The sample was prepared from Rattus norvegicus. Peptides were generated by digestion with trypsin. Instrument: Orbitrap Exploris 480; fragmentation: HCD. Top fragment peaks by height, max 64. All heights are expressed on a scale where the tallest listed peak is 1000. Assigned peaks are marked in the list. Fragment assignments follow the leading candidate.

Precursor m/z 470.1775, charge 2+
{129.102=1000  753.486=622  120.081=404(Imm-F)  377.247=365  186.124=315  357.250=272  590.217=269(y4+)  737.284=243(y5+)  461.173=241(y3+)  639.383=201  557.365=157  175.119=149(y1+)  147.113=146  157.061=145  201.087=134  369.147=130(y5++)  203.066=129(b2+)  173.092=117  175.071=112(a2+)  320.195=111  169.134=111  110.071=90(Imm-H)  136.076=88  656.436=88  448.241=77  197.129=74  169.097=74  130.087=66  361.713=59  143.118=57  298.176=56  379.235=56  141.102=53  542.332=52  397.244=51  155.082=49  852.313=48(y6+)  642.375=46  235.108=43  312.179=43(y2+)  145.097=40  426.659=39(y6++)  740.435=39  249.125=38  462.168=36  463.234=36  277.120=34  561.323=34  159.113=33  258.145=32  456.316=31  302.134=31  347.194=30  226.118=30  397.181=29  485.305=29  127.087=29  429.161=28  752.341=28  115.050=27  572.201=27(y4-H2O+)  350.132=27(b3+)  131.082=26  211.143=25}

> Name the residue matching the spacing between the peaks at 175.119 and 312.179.
Between the peaks lies a gap of 137.060, matching histidine (H), for which the residue mass is 137.059.

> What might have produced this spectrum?
SDFEC[Methylthio]HR (firm)

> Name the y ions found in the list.
y1, y2, y3, y4, y5 and y6.

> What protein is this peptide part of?
Protein disulfide isomerase Creld1 (Creld1, Q4V7F2), residues 101 to 107.

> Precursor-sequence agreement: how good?
m/z calculated: 470.1760. Resulting error: +3.2 ppm.